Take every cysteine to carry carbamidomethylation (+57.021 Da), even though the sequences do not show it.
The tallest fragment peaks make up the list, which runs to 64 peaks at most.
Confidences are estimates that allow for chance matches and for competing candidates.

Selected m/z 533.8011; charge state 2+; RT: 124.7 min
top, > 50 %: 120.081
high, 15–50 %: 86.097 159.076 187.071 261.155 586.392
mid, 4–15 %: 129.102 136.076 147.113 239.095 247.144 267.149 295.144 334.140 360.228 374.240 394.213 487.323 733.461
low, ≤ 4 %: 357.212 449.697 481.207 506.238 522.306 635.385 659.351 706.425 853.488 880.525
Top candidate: DAFFVIINK [near certain, 99%]
Error: +1.7 ppm; Matched intensity: 91%; Backbone bonds with an ion: 7 of 8; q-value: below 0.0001; Taxon: Caenorhabditis elegans; Order taken from the database: D1-A2
Matched peaks:
147.113: y1
261.155: y2
374.240: y3
487.323: y4
586.392: y5
733.461: y6
880.525: y7
187.071: b2
334.140: b3
481.207: b4
129.102: y1-H2O
357.212: y3-NH3
159.076: a2
247.144: int. FV
267.149: int. FF-CO
295.144: int. FF
360.228: int. FVI
394.213: int. FFV
86.097: imm L/I
120.081: imm F
Probably mixed in: LTFAIAYLR (2+, m/z 534.32): y4 522.306, y5 635.385, y6 706.425, y7 853.488

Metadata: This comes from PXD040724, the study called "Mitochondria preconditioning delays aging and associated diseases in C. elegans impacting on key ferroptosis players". organism=Caenorhabditis elegans. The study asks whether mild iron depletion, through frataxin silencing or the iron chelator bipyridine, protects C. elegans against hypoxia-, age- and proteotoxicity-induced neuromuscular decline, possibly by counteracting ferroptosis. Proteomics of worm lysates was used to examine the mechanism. Conditions of this sample: material: whole worms; extract: tryptic digest of worm lysate. Proteins were digested with trypsin. Spectrometer: Q Exactive.